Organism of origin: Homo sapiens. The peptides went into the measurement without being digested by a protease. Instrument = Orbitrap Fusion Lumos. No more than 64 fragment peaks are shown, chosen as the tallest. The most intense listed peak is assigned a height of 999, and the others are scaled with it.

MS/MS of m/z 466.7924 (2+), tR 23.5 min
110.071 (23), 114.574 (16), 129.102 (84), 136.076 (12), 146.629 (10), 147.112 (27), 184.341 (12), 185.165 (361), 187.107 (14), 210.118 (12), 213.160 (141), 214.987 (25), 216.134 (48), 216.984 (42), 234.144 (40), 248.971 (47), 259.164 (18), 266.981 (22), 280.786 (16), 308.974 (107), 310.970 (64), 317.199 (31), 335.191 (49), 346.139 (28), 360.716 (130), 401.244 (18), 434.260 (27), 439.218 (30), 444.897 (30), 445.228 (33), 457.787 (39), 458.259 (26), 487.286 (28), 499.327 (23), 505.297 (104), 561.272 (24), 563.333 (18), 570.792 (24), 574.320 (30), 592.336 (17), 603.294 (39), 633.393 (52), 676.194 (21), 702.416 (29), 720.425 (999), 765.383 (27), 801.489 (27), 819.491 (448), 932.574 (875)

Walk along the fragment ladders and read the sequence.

Precursor at m/z 466.7924 and 2+, hence neutral mass 931.570 Da.

y series | from C-terminus | start H2O + H+ (19.018):
y1 147.112: +128.094 = K
y2 234.144: +87.032 = S
y3 335.191: +101.047 = T
y4 434.260: +99.069 = V
y5 505.297: +71.037 = A
y6 633.393: +128.096 = K
y7 720.425: +87.032 = S
y8 819.491: +99.066 = V
What is left from the last y ion to MH+: 113.09 = L/I

We read the b series from the N-terminus, starting from a proton (1.007):
b2 213.160: +212.153 = possibly L/I + V
b 499.327: +286.167 = a gap that this step does not resolve

The match is the peptide IVSKAVTSK. Its calculated mass is 931.570 Da. The ladders do not distinguish L from I.

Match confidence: 99%
Ion assignments:
129.102 y1-H2O
147.112 y1
185.165 a2
187.107 int(VS)
213.160 b2
216.134 y2-H2O
234.144 y2
317.199 y6^2
335.191 y3
360.716 y7^2
401.244 y8-H2O^2
434.260 y4
457.787 prec-H2O^2
487.286 y5-H2O
499.327 b5
505.297 y5
633.393 y6
702.416 y7-H2O
720.425 y7
819.491 y8
932.574 prec